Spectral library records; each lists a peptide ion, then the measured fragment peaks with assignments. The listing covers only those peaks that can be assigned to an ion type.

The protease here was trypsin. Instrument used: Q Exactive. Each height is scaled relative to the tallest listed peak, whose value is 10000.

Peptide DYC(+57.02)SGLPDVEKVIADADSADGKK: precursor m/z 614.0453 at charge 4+
102.056[611] [immonium E]  129.103[7993] [y(1)-H2O+]  130.087[1498] [y(1)-NH3+]
133.044[3425] [immonium C(cam)]  136.076[6245] [immonium Y]  147.113[1495] [y(1)+]
251.103[10000] [a(2)+]  287.082[760] [internal C(+57.02)SG-H2O]  305.092[3208] [internal C(+57.02)SG]
312.154[1181] [internal PDV]  332.231[968] [y(3)+]  441.198[1764] [internal PDVE]
447.257[589] [y(4)+]  518.289[452] [y(5)+]  569.294[867] [internal PDVEK]
605.321[2013] [y(6)+]  668.361[1447] [internal PDVEKV]  720.348[860] [y(7)+]
791.382[1016] [y(8)+]  906.414[658] [y(9)+]  977.450[1658] [y(10)+]
1090.539[907] [y(11)+]  1189.604[678] [y(12)+]
Confidence: 99%

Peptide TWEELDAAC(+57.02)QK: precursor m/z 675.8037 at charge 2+
101.071[787] [immonium Q]  102.056[772] [immonium E]  129.103[1633] [y(1)-H2O+]
130.086[526] [y(1)-NH3+]  133.043[640] [immonium C(cam)]  143.082[273] [internal AA]
147.113[645] [y(1)+]  231.097[232] [internal EE-CO]  232.075[321] [internal AC(+57.02)]
241.083[222] [internal EE-H2O]  257.161[949] [y(2)-H2O+]  258.109[354] [internal DAA]
258.144[1362] [y(2)-NH3+]  259.092[330] [internal EE]  260.139[10000] [a(2)+]
275.171[845] [y(2)+]  288.135[4414] [b(2)+]  289.098[1209] [internal C(+57.02)Q]
300.154[240] [internal LDA]  303.114[259] [internal AAC(+57.02)]  316.130[471] [internal WE]
417.178[911] [b(3)+]  435.203[3801] [y(3)+]  489.213[247] [y(4)-NH3+]
506.240[1450] [y(4)+]  560.246[248] [y(5)-NH3+]  577.278[2932] [y(5)+]
692.304[2050] [y(6)+]  805.386[1615] [y(7)+]  917.408[392] [y(8)-NH3+]
934.425[993] [y(8)+]  1045.465[322] [y(9)-H2O+]  1046.456[284] [y(9)-NH3+]
1063.468[2419] [y(9)+]
Confidence: 99%

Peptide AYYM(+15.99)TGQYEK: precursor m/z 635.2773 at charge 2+
101.071[672] [immonium Q]  129.103[715] [y(1)-H2O+]  130.087[587] [y(1)-NH3+]
136.076[10000] [immonium Y]  147.113[1006] [y(1)+]  207.113[3135] [a(2)+]
235.108[402] [b(2)+]  439.220[555] [y(3)+]  624.293[517] [y(5)+]
725.348[2203] [y(6)+]  808.379[506] [y(7)-CH4SO+]
Confidence: 99%

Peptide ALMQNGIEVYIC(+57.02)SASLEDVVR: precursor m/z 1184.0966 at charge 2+
104.054[3071] [immonium M]  157.134[928] [a(2)+]  175.120[3442] [y(1)+]
185.129[1221] [b(2)+]  260.107[1166] [internal MQ]  300.128[703] [internal QNG]
373.255[4434] [y(3)+]  488.287[784] [y(4)+]  598.266[1530] [b(6)-NH3+]
817.448[1126] [y(7)+]  1135.532[4749] [y(10)+]  1248.612[3240] [y(11)+]
1411.670[5146] [y(12)+]  1639.783[10000] [y(14)+]  1809.891[1508] [y(16)+]
1923.947[1461] [y(17)+]
Confidence: 99%

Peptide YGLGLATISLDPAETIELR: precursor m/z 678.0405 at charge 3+
102.055[626] [immonium E]  136.076[4077] [immonium Y]  141.103[1992] [internal PA-CO]
143.118[393] [internal GL-CO]  158.093[346] [y(1)-NH3+]  169.098[1976] [internal PA]
171.114[305] [internal GL]  173.129[2174] [internal IS-CO]  175.119[2386] [y(1)+]
183.112[320] [internal IS-H2O]  187.144[1152] [internal TI-CO]  197.129[720] [internal TI-H2O]
201.123[1996] [internal IS]  213.089[316] [internal DP]  215.139[666] [internal TI]
221.092[498] [b(2)+]  228.135[536] [internal GLG]  284.125[347] [internal DPA]
288.205[2532] [y(2)+]  298.139[1208] [internal PAE]  417.249[637] [y(3)+]
429.236[316] [internal ISLD]  530.326[710] [y(4)+]  631.374[2649] [y(5)+]
658.359[1071] [b(7)-H2O+]  760.420[3674] [y(6)+]  831.460[3081] [y(7)+]
928.508[10000] [y(8)+]
Confidence: 99%